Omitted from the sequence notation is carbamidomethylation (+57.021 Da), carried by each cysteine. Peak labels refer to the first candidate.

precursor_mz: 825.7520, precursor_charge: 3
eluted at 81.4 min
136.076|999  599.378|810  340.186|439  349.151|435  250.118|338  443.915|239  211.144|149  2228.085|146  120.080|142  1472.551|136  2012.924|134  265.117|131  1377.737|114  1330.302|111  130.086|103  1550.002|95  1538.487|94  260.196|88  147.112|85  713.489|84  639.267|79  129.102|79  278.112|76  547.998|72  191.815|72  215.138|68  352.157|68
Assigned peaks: 147.11: y1; 260.20: y2; 599.38: y5; 278.11: b2; 349.15: b3; 129.10: y1-H2O; 130.09: y1-NH3; 1377.74: y11-H2O; 250.12: a2; 211.14: int. PL; 340.19: int. PLE; 136.08: Y immonium
Putative IDs:
  NYAMLLDTASLEYEYVPLELK 90%
Formula: C114H175N23O36S
Cleavages seen: 5 of 20
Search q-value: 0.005

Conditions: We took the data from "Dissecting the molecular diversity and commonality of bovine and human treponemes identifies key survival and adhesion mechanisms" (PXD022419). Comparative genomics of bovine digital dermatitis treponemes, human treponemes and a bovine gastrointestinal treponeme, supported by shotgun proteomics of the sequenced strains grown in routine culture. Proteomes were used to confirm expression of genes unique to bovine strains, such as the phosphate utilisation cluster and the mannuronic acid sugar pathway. Conditions of this sample: material: cell pellet. Digestion was done with trypsin. Measurements were performed with Q Exactive as the instrument.